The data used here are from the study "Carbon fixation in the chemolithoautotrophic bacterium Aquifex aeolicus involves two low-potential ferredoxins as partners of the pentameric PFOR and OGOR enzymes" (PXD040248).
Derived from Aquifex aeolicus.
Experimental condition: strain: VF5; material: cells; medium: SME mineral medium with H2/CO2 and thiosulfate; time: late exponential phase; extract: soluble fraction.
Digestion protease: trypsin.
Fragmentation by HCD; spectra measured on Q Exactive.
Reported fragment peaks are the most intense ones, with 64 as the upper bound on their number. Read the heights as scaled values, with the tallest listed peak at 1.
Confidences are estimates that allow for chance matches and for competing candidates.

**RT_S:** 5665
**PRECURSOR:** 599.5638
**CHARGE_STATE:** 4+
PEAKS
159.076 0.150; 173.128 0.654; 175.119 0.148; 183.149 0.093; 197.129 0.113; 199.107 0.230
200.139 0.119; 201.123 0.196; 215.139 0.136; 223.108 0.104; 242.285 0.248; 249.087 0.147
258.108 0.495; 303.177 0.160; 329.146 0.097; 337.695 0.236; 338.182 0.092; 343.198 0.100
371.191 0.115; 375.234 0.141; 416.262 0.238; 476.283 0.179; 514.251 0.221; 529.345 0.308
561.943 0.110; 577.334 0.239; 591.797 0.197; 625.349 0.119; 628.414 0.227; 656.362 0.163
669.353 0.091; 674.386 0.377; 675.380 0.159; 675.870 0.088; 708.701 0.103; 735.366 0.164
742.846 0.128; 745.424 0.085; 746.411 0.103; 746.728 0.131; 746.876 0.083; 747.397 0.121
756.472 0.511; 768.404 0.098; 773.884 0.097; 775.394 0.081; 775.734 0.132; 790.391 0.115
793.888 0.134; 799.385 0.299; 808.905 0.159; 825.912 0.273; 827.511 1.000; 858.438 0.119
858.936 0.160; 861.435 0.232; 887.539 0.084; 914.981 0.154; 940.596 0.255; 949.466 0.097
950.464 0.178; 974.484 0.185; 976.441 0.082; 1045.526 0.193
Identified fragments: y1 175.12, y3 375.23, y4 476.28, y5 577.33, y6 674.39, y6^2 337.70, y7 745.42, y9 974.48, y10 1045.53, y11^2 591.80, y14^2 735.37, y15^2 808.91, y16^2 858.44, y17^2 914.98, y20^3 708.70, y22^3 775.39, b2 159.08, b13^2 675.87, b15^2 768.40, b16^2 825.91, b17^2 861.44, TVH internal 338.18, y22^3 13C 775.73, y16^2 13C 858.94
Sequences that fit:
1. ASLTGHLVFSTVHANDAPTTVTR (99%)
Chemical formula: C104H167N31O34
Monoisotopic mass: 2394.2292 Da
Error: -1.3 ppm
Backbone bonds with an ion: 17 of 22
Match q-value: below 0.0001
Protein: Type IV pilus assembly protein TapB (tapB, O67782)
Organism: Aquifex aeolicus
Stretches of unproven order: T4-H6, S10-V12, V21-T22
Further peaks fit a co-eluting peptide: GAEIAQVLIQR (2+, m/z 599.35): b3 258.11, y2 303.18, b4 371.19, y3 416.26, y4 529.35, y5 628.41, b7 669.35, y6 756.47, y7 827.51, y8 940.60